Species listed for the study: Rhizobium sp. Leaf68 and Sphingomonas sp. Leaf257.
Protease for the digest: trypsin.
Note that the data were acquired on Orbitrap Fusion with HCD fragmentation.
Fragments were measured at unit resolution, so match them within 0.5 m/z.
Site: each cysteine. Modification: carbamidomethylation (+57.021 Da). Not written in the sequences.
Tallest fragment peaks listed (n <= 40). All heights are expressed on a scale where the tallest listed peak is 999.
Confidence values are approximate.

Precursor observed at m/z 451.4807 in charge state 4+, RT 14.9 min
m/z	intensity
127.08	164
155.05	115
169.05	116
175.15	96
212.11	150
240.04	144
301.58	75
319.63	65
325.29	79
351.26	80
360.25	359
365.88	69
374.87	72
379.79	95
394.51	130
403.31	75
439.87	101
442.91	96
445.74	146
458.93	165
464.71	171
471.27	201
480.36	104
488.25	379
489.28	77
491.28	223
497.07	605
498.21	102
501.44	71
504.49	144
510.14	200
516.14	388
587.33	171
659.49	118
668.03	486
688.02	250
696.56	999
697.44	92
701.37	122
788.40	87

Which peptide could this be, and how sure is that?
EGAGPGPVRGHSNVQGQR
Chance of being right: 99%

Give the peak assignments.
696.56: y13^2
497.07: y14^3
668.03: y12^2
516.14: y15^3
488.25: y4
360.25: y3
471.27: y4-NH3
464.71: y13^3
587.33: y5
445.74: y12^3
240.04: b3-H2O
701.37: y6
169.05: b2-H2O
439.87: b10^2
175.15: y1
788.40: y7
351.26: y6^2
489.28: y4+i

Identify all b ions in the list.
b10.